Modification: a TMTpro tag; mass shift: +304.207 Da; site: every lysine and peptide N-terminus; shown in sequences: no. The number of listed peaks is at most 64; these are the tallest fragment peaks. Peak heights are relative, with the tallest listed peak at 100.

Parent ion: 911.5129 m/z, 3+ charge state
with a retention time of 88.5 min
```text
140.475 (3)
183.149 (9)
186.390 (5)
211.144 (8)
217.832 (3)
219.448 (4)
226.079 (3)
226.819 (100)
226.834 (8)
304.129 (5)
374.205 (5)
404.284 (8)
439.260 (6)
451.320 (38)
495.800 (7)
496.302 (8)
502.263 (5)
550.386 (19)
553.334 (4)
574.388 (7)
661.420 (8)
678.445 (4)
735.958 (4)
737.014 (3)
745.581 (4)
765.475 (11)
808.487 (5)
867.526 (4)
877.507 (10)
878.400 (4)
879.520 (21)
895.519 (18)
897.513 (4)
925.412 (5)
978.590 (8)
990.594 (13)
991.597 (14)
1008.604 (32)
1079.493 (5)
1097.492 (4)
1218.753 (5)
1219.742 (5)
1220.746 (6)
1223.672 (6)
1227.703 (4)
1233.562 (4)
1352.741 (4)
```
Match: VGLSFSLPIYQGGMVNSQVK
ID confidence: confident
Mods: only the fixed ones
Chemical formula: C112[13C]14H204N26[15N]4O34S
Calculated monoisotopic mass: 2731.5228 Da
Matched intensity: 54%
Cleavages seen: 13 of 19
Order taken from the database: G2-L3, P8-Q11, G12-M14
Fragment assignments: int. LP-CO 183.149, int. LP 211.144, int. PIY 374.205, b1 404.284, y1 451.320, int. PIYQ 502.263, y2 550.386, b3 574.388, b4 661.420, y3 678.445, y4 765.475, b5 808.487, a6 867.526, b6-H2O 877.507, y5 879.520, b6 895.519, y6 978.590, b7-H2O 990.594, b7-H2O iso1 991.597, b7 1008.604, y9 1223.672

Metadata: Cleavage enzyme: trypsin. Source instrument: Orbitrap Fusion Lumos.